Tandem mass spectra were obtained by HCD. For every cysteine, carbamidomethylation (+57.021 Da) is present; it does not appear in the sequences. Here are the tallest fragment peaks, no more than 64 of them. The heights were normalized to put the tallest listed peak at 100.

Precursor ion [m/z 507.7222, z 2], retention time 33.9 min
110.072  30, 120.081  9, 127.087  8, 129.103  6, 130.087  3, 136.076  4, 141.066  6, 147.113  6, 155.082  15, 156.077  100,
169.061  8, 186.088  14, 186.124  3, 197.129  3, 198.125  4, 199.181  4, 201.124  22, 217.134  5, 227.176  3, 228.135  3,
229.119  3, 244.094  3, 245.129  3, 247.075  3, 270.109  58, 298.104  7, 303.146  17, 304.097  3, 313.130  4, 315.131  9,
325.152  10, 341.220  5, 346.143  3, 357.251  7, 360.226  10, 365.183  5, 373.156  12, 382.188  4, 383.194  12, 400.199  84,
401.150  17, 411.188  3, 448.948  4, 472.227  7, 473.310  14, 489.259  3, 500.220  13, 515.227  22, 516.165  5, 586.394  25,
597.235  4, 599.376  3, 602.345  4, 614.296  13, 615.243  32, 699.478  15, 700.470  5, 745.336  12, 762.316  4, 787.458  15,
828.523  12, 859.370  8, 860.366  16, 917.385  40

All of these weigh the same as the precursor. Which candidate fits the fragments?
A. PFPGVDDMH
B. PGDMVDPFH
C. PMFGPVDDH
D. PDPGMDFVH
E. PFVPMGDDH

(B)
Matches (b and y ions) = 4 for A, 14 for B, 3 for C, 3 for D and 4 for E.

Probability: 99%
Labelled peaks:
| m/z | ion |
|---|---|
| 156.08 | y1+ |
| 400.20 | y3+ |
| 270.11 | b3+ |
| 917.39 | y8+ |
| 615.24 | b6+ |
| 110.07 | immonium H |
| 515.23 | y4+ |
| 303.15 | y2+ |
| 401.15 | b4+ |
| 860.37 | y7+ |
| 155.08 | b2+ |
| 614.30 | y5+ |
| 500.22 | b5+ |
| 745.34 | y6+ |
| 373.16 | a4+ |
| 120.08 | immonium F |
| 127.09 | a2+ |
| 859.37 | b8+ |
| 472.23 | a5+ |
| 217.13 | int. PF-CO |
| 382.19 | y3-H2O+ |
| 597.24 | b6-H2O+ |
| 304.10 | int. GDM |
| 247.08 | int. DM |
| 346.14 | int. DMV |
| 245.13 | int. PF |